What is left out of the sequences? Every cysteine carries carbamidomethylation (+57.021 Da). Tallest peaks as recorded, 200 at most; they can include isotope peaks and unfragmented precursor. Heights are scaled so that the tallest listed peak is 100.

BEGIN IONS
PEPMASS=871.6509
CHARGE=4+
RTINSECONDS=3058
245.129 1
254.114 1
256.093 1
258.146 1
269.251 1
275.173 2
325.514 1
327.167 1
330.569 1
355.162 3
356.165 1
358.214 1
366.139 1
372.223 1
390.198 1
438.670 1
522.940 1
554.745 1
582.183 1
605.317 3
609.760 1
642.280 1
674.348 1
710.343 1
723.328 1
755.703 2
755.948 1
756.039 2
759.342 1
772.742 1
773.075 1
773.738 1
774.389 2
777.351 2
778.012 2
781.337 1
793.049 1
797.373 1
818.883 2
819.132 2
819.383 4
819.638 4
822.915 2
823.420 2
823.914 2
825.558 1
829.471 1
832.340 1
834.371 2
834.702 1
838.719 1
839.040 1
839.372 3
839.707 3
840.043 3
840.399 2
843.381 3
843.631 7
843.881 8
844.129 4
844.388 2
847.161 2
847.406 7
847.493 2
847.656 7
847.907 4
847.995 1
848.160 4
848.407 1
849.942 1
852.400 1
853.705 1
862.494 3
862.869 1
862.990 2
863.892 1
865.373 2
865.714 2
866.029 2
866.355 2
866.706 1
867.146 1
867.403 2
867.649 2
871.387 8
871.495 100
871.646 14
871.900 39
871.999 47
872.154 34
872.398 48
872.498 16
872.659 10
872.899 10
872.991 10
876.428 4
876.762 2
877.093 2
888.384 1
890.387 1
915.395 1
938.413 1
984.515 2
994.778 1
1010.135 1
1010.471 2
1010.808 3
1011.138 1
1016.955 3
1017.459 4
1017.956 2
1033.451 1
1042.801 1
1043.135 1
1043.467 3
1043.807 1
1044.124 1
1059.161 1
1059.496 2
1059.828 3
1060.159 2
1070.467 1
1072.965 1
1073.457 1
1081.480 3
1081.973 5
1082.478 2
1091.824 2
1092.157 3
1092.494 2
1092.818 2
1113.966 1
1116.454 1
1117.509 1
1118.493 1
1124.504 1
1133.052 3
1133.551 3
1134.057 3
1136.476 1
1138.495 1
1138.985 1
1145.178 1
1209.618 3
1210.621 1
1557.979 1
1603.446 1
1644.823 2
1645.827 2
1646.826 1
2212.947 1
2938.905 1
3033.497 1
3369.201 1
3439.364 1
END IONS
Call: LPFGGSMS(ph)PHQPQQHQYHHPQPQQQIDQK (uncertain); else LPFGGSMSPHQPQQHQY(ph)HHPQPQQQIDQK (outside chance); else LPFGGS(ph)MSPHQPQQHQYHHPQPQQQIDQK (outside chance)
The peaks do not settle the modification site.
Measured neutral mass: 3482.574 Da
Fragment ions (first sequence): 843.881 -> y28 4+ M+2; 843.631 -> y28 4+ M+1; 847.406 -> precursor-H3PO4 4+ M+1; 847.656 -> precursor-H3PO4 4+ M+2; 844.129 -> y28 4+ M+3; 847.907 -> precursor-H3PO4 4+ M+3; 876.428 -> y21 3+; 605.317 -> y10 2+; 1133.551 -> y18 2+ M+1; 1209.618 -> y10; 1092.157 -> y27 3+ M+1; 1133.052 -> y18 2+; 1043.467 -> y26 3+ M+2; 843.381 -> y28 4+; 1134.057 -> y18 2+ M+2; 876.762 -> y21 3+ M+1; 867.649 -> precursor-NH3 4+ M+1; 984.515 -> y8; 1092.494 -> y27 3+ M+2; 847.161 -> precursor-H3PO4 4+; 1091.824 -> y27 3+; 877.093 -> y21 3+ M+2; 756.039 -> y18 3+ M+1; 755.703 -> y18 3+; 867.403 -> precursor-NH3 4+; 275.173 -> y2; 1043.807 -> y26 3+ M+3; 258.146 -> y2-NH3; 867.146 -> precursor-H2O 4+; 358.214 -> b3; 1042.801 -> y26 3+; 390.198 -> y3; 1210.621 -> y10 M+1; 1043.135 -> y26 3+ M+1

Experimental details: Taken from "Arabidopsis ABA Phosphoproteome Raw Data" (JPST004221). Taxon: Arabidopsis thaliana. Protein cleavage by trypsin. These are HCD spectra acquired on Q Exactive.